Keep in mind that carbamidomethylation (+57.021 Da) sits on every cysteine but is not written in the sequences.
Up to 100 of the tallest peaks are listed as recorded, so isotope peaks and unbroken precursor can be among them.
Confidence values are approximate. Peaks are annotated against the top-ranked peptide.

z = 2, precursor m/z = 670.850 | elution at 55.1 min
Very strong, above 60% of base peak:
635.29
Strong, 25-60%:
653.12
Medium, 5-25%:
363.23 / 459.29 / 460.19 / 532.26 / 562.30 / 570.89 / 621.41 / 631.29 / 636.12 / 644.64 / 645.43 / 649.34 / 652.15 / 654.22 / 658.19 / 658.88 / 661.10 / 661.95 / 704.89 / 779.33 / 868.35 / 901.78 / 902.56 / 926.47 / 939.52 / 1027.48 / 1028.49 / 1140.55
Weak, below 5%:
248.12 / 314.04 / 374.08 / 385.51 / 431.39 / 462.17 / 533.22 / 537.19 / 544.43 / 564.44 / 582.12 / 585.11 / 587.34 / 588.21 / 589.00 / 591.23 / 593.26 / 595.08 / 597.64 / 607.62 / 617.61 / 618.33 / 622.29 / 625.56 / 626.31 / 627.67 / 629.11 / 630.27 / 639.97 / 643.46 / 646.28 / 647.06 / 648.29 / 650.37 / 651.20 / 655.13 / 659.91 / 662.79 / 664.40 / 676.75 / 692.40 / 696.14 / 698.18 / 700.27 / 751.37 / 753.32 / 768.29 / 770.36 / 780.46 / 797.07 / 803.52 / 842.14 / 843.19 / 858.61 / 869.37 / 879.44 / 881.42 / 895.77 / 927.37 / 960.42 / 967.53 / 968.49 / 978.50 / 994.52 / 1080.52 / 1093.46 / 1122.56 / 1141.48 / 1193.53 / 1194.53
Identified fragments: 248.12 -> y2; 363.23 -> y3; 462.17 -> y4; 562.30 -> b5; 570.89 -> y10++; 591.23 -> y5; 631.29 -> b6-H2O; 649.34 -> b6; 650.37 -> b6 isotope; 661.95 -> p-H2O++; 692.40 -> y6; 779.33 -> y7; 780.46 -> y7 isotope; 879.44 -> b8; 926.47 -> y8; 927.37 -> y8 isotope; 978.50 -> b9; 1027.48 -> y9; 1028.49 -> y9 isotope; 1093.46 -> b10; 1122.56 -> y10-H2O; 1140.55 -> y10; 1141.48 -> y10 isotope; 1194.53 -> b11
Candidate: SLITFSTEVDTK (very strong, 99%)
Chemical formula: C59H97N13O22
Calculated mass: 1339.6871 Da
Explained intensity: 24%
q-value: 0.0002
Precursor neutral mass: 1339.685 Da
Stretches of unproven order: S1-L2

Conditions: The enzyme used for digestion was trypsin. Precursors were fragmented using CID. Fragment masses are of low resolution, good to about 0.5 m/z.